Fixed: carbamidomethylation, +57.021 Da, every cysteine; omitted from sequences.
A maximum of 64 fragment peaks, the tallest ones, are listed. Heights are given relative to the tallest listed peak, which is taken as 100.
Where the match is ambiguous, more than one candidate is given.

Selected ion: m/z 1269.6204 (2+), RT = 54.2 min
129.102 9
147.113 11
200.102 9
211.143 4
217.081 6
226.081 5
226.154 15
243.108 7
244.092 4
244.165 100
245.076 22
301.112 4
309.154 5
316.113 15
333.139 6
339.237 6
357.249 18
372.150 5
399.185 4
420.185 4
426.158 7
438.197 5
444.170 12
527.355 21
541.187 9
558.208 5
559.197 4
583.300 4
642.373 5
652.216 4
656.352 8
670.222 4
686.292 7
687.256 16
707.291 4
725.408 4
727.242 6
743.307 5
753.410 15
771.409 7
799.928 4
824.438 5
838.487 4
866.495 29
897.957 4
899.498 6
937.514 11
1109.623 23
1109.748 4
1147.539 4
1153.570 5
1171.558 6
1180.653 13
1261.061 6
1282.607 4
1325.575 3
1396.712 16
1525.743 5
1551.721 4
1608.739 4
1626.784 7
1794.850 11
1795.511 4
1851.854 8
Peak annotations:
147.113,y1 +K
244.165,y2 +P
357.249,y3 +L
527.355,y5 +GL
245.076,b2 +DE
316.113,b3 +A
444.170,b4 +Q
558.208,b5 +N
687.256,b6 +E
129.102,y1-H2O
226.154,y2-H2O
339.237,y3-H2O
753.410,y7-H2O
426.158,b4-H2O
541.187,b5-NH3
217.081,a2
200.102,internal AQ
211.143,internal PL
226.081,internal NE-H2O
243.108,internal QN
244.092,internal NE
301.112,internal NEG
372.150,internal QNE
399.185,internal PATE
Candidate: DEAQNEGPATESEAPLKEDGLLPK
Assignment confidence: good
Alternatives: none close
Calculated mass: 2537.2133 Da
Mass error: +5.1 ppm
Explained intensity: 55%
Protein: Cell cycle and apoptosis regulator protein 2 (CCAR2, Q8N163)
Organism: Homo sapiens
Stretches of unproven order: D1-E2, G7-D19, G20-L21

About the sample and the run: Origin (species): Homo sapiens. Conditions of this sample: clinical group: histologically normal; time: adult; material: CD8+ T cells; extract: basic reversed-phase peptide fractionation; method: basic reversed-phase fractionation, LTQ Orbitrap Elite; fraction: 21. Digested with trypsin. Acquired with HCD fragmentation.